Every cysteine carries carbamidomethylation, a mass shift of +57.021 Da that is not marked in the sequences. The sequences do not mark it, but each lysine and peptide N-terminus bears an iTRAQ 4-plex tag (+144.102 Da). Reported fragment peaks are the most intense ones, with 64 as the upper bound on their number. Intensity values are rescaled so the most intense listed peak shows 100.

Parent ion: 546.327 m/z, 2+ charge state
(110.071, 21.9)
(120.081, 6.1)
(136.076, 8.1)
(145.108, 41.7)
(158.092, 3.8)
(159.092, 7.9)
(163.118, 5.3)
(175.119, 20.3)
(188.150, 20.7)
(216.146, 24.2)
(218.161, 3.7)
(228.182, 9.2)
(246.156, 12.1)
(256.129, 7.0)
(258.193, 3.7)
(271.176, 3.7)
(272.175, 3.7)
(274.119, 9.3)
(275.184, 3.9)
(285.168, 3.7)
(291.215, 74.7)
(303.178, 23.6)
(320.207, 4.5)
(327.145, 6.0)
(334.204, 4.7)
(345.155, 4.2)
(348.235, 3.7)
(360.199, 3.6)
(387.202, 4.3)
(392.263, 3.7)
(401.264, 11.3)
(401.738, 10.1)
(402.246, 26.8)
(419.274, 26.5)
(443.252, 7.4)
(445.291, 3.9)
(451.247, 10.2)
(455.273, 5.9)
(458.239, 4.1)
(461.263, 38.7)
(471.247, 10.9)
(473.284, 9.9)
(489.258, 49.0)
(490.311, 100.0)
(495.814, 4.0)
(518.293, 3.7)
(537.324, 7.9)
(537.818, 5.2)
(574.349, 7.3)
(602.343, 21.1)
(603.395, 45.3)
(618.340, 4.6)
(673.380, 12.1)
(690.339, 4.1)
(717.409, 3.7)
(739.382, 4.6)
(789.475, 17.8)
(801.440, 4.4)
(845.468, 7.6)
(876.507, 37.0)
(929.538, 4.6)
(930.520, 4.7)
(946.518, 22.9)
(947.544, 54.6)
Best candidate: ASWIAQK
Est. probability: 99%
Mods: only the fixed ones
Elemental formula: C45[13C]6H82N12[15N]2O12
Source protein: Di-N-acetylchitobiase (Ctbs, Q8R242)
Residues: 104-110
Observed mass: 1090.639 Da
Identified fragments: y(1) 291.215, y(2) 419.274, y(3) 490.311, y(4) 603.395, y(5) 789.475, y(6) 876.507, b(1) 216.146, b(2) 303.178, b(3) 489.258, b(4) 602.343, b(5) 673.380, b(6) 801.440, y(2)-H2O 401.264, y(2)-NH3 402.246, y(3)-NH3 473.284, b(2)-H2O 285.168, b(3)-H2O 471.247, a(1) 188.150, a(2) 275.184, a(3) 461.263, a(4) 574.349, precursor-H2O++ 537.324, precursor-NH3++ 537.818, internal SW 274.119, internal SWI 387.202, internal SWIA 458.239, imm. W 159.092, intact tag 145.108

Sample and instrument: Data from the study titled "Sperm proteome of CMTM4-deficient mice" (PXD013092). Sample organism: Mus musculus. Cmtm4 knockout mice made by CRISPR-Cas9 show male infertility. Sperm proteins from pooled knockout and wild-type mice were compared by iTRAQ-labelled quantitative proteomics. Protease for the digest: trypsin. The instrument in this experiment was Q Exactive.